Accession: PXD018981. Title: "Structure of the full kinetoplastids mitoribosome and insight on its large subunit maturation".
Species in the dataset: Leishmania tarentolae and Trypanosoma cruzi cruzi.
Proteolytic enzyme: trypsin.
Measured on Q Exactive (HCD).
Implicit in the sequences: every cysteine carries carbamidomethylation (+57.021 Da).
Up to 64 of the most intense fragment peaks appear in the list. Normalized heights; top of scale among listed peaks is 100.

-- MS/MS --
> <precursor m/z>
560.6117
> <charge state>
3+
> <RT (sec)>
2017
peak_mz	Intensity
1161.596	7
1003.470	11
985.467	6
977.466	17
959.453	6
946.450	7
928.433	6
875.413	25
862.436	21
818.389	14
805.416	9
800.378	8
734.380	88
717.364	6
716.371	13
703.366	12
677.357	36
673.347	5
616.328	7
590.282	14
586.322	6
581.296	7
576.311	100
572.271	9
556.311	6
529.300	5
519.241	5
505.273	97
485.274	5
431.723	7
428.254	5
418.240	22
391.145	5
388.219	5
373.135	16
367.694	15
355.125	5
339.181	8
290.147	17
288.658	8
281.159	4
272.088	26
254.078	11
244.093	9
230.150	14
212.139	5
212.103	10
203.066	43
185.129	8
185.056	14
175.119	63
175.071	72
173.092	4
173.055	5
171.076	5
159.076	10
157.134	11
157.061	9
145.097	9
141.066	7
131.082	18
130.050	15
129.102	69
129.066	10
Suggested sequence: DSSTKALDGAGTASKDR
Probability: 99%
PTMs: none | Molecular formula: C66H114N22O29 | Theoretical neutral mass: 1678.8122 Da | Precursor error: +0.6 ppm | Intensity explained: 85% | Protein's organism: Leishmania tarentolae | Neutral mass: 1678.813 Da
Fragment assignments:
* 129.066 = int GA
* 131.082 = int GT-28
* 141.066 = int GT-18
* 145.097 = int TA-28
* 157.134 = int AL-28
* 159.076 = int GT
* 173.055 = int DG
* 173.092 = int TA
* 175.071 = a2
* 175.119 = y1
* 185.056 = b2-18
* 185.129 = int AL
* 203.066 = b2
* 212.139 = int TK-18
* 230.150 = int TK
* 244.093 = int DGA
* 272.088 = b3-18
* 288.658 = y5^2
* 290.147 = y2
* 339.181 = y6^2
* 367.694 = y7^2
* 373.135 = b4-18
* 388.219 = int STKA
* 391.145 = b4
* 418.240 = y3
* 428.254 = int KALD
* 431.723 = y9^2
* 505.273 = y4
* 519.241 = b5
* 572.271 = b6-18
* 576.311 = y5
* 581.296 = y12^2
* 590.282 = b6
* 677.357 = y6
* 703.366 = b7
* 716.371 = y7-18
* 734.380 = y7
* 800.378 = b8-18
* 805.416 = y8
* 818.389 = b8
* 862.436 = y9
* 875.413 = b9
* 928.433 = b10-18
* 946.450 = b10
* 959.453 = y10-18
* 977.466 = y10
* 985.467 = b11-18
* 1003.470 = b11
* 1161.596 = y12